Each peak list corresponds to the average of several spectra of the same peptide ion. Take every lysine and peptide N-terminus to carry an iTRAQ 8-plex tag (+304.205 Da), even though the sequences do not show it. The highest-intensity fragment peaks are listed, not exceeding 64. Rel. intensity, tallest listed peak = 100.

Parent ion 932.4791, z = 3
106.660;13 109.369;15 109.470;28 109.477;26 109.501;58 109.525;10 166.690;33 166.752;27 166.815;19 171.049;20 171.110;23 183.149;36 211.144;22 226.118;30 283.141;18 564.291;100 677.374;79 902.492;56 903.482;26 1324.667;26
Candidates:
1. SGDLPQPIMLDPGQEFTFTIER, 60%
Peak assignments:
106.660;13 [?] 109.369;15 [?] 109.470;28 [?] 109.477;26 [?] 109.501;58 [?] 109.525;10 [?] 166.690;33 [?] 166.752;27 [?] 166.815;19 [?] 171.049;20 [?] 171.110;23 [?] 183.149;36 [?] 211.144;22 [?] 226.118;30 [?] 283.141;18 [int PGQ] 564.291;100 [b3] 677.374;79 [b4] 902.492;56 [b6] 903.482;26 [b6 13C] 1324.667;26 [y11]

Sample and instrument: The analysed material came from Arabidopsis thaliana. Which fragmentation method? HCD.